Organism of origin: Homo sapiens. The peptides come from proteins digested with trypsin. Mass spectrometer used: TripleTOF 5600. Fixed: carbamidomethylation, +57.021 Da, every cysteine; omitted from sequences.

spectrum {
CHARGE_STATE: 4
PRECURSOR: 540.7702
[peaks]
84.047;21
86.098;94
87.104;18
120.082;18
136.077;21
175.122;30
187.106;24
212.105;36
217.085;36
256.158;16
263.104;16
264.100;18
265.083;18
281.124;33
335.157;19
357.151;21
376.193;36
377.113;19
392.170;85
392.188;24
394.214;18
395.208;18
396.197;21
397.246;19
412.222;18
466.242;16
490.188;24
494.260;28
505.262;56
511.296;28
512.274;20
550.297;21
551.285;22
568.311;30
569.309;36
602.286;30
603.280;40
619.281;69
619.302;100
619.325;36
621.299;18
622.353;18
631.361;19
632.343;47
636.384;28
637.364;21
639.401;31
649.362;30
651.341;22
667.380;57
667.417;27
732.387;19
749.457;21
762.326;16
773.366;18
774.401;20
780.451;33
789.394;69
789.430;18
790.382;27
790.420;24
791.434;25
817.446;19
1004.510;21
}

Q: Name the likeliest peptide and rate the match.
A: NPSIVGVLCTDSQGLNLGCR
Estimated confidence: 0.99

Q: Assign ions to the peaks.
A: 175.122 y1, 335.157 y2, 392.170 y3, 505.262 y4, 619.302 y5, 732.387 y6, 789.394 y7, 395.208 y7++, 1004.510 y9, 466.242 y17++++, 212.105 b2, 412.222 b4, 511.296 b5, 568.311 b6, 667.380 b7, 780.451 b8, 602.286 y11-NH3++, 281.124 b3-H2O, 394.214 b4-H2O, 494.260 b5-NH3, 550.297 b6-H2O, 551.285 b6-NH3, 649.362 b7-H2O, 217.085 TD internal, 377.113 CTD internal, 397.246 PSIV internal, 86.098 immonium L/I